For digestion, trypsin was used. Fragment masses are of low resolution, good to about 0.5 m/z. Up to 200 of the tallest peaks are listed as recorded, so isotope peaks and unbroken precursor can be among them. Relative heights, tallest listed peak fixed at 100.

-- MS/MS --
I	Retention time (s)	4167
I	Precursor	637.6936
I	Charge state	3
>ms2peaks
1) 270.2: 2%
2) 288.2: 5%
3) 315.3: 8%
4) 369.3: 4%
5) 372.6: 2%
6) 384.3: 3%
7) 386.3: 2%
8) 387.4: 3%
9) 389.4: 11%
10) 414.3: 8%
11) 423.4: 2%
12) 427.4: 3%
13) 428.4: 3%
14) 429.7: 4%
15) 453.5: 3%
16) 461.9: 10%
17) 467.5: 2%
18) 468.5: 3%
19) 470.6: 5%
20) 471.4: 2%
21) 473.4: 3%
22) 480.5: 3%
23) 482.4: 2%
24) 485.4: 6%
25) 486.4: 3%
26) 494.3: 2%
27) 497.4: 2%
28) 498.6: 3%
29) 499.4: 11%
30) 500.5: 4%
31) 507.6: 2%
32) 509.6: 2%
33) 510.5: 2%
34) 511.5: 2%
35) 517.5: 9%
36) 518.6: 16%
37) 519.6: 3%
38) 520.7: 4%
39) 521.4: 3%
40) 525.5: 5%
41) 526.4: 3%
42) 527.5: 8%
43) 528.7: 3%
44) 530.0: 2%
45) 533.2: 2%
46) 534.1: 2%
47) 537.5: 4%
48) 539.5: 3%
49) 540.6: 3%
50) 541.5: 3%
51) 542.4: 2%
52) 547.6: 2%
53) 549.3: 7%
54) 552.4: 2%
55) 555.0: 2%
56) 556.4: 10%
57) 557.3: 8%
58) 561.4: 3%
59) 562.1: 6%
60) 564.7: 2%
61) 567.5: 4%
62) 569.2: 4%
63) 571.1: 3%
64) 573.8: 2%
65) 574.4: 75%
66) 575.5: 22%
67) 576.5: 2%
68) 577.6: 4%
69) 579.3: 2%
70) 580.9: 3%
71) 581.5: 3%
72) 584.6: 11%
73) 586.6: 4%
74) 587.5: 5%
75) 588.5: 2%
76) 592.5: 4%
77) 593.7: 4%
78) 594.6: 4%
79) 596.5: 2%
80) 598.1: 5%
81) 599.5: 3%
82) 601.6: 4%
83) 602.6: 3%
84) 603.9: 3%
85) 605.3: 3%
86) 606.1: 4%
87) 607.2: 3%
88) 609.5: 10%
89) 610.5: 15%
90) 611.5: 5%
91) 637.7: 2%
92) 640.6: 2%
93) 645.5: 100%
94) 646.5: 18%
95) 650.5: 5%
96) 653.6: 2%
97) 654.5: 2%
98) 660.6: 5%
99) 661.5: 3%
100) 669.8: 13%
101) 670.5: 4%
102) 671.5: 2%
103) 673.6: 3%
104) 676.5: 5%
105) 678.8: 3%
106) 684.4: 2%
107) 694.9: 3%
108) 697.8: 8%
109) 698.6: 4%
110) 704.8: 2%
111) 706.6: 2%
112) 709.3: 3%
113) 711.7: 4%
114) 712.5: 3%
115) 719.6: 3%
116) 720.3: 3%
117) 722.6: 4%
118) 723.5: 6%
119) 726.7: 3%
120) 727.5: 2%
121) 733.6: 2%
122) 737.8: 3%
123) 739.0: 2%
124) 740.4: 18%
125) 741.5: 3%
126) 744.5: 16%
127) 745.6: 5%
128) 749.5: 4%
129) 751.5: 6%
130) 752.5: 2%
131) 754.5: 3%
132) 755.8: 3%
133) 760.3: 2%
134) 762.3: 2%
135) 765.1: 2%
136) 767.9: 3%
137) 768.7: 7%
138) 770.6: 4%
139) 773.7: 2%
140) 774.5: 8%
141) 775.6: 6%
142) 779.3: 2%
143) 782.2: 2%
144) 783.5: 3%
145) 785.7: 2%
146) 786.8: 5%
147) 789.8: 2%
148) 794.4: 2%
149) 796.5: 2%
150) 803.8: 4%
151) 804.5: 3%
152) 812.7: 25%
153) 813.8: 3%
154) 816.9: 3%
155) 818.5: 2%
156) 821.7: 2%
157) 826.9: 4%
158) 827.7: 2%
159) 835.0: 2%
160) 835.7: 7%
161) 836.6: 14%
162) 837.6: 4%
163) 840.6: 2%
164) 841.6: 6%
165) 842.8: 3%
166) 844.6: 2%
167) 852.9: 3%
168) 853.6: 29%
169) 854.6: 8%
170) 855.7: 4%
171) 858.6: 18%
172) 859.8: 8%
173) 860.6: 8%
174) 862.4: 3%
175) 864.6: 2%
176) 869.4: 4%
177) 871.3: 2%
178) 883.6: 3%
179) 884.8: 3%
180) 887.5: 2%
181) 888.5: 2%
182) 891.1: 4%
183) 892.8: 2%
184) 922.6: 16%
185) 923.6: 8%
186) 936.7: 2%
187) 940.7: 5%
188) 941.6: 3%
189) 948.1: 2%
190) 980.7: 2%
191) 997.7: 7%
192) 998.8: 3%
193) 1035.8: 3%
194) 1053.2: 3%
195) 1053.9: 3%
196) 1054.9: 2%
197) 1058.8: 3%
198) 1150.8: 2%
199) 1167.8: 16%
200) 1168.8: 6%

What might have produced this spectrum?
LGVNDGALLSLNVAGQTLR (firm, 99%)

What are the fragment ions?
| m/z | ion |
|---|---|
| 389.4 | y3 |
| 517.5 | y4 |
| 574.4 | y5 |
| 645.5 | y6 |
| 744.5 | y7 |
| 858.6 | y8 |
| 384.3 | b4 |
| 556.4 | b6 |
| 740.4 | b8 |
| 853.6 | b9 |
| 940.7 | b10 |
| 1167.8 | b12 |
| 584.6 | b12^2+ |
| 609.5 | b7-H2O |
| 836.6 | b9-NH3 |
| 922.6 | b10-H2O |
| 461.9 | b10-H2O^2+ |
| 518.6 | b11-H2O^2+ |
| 499.4 | b5 or y4-H2O |
| 669.8 | b14^2+ or y13-H2O^2+ |
| 812.7 | b17^2+ or y16-H2O^2+ |
| 575.5 | y5 isotope |
| 646.5 | y6 isotope |
| 741.5 | b8 isotope |
| 745.6 | y7 isotope |
| 837.6 | b9-NH3 isotope |
| 854.6 | b9 isotope |
| 859.8 | y8 isotope |
| 941.6 | b10 isotope |
| 1168.8 | b12 isotope |

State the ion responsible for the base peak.
m/z 645.5 is y6: the last 6 residues (AGQTLR), charge 1+.

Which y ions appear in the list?
y3, y4, y5, y6, y7 and y8.

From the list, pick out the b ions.
b4, b6, b8, b9, b10 and b12.

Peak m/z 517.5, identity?
The peak at m/z 517.5 is assigned to y4, which represents the last 4 residues (QTLR), charge 1+.